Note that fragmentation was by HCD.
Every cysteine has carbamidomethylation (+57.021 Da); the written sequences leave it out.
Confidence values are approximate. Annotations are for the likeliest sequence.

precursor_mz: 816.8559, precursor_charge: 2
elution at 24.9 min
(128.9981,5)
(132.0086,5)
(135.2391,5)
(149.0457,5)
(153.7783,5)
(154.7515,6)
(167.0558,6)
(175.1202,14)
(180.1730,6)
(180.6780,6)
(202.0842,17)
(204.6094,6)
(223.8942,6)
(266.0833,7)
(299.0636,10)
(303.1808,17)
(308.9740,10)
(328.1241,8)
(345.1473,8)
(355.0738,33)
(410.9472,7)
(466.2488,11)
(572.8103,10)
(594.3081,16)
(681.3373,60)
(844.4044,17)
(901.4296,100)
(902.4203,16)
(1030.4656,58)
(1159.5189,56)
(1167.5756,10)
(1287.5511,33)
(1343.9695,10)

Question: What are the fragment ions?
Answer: [(175.1202, "y1"), (303.1808, "y2"), (466.2488, "y3"), (594.3081, "y4"), (681.3373, "y5"), (844.4044, "y6"), (901.4296, "y7"), (1030.4656, "y8"), (1159.5189, "y9"), (1287.5511, "y10"), (202.0842, "b2"), (328.1241, "b4-H2O")]

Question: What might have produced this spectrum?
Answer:
#1 NSGSQEEGYSQYQR | 0.99